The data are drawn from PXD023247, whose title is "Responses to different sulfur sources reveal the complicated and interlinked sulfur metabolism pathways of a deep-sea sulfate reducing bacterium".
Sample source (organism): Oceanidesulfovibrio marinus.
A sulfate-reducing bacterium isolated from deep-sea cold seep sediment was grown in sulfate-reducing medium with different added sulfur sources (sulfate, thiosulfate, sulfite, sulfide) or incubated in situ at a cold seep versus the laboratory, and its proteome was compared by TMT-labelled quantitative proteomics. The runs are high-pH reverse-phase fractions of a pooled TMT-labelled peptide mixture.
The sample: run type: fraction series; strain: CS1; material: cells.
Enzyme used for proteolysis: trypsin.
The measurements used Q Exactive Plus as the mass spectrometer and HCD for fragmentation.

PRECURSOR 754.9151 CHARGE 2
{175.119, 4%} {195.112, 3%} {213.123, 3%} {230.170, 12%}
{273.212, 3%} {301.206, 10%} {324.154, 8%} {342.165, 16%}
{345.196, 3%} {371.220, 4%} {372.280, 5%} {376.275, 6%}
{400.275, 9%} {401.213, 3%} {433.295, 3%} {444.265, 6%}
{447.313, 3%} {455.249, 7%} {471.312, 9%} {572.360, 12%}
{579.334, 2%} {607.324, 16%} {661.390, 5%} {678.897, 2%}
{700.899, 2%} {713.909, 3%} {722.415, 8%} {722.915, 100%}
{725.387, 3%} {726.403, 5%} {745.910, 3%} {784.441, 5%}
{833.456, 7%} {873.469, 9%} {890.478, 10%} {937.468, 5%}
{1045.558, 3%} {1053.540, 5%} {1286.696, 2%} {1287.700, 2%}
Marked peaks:
intact tag	230.170
a1	273.212
b1	301.206
a2	372.280
y1	376.275
b2	400.275
y2	447.313
b3	471.312
b4	572.360
y4-CH4SO	661.390
prec-CH4SO++	722.915
y4	725.387
prec-H2O++	745.910
b6	784.441
y6-CH4SO	873.469
y6	937.468
y8-CH4SO	1045.558
Top hit: [TMT6plex]-AVATPDMM[Oxidation]AK[TMT6plex]
Assignment confidence: possible
Alternatives: [TMT6plex]-AVATPDM[Oxidation]MAK[TMT6plex] (possible)
Same sequence; the site is what is uncertain.